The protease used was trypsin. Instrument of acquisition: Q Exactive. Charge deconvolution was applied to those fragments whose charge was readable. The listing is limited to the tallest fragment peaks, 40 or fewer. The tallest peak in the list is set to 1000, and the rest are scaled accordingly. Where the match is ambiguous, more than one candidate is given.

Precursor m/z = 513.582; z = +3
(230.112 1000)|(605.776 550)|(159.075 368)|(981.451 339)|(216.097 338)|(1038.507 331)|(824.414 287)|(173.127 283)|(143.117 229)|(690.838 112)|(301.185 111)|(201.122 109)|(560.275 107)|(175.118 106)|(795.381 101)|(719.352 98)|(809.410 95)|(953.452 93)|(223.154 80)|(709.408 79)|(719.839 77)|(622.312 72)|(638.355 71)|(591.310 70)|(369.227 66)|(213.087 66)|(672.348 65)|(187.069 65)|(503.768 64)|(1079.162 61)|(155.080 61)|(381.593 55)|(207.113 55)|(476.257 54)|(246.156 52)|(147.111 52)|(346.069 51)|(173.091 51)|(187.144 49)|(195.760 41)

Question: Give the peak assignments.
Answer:
y2 +PN	230.112
y7	795.381
y9 +SR	1038.507
y11++ +GD	605.776
y13++ +GI	690.838
y14++ +G	719.352
b2 +TG	159.075
b3 +G	216.097
y2-NH3	213.087

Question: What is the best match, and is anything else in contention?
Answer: TGGIGDSRPPSFHPN
Assignment confidence: 0.99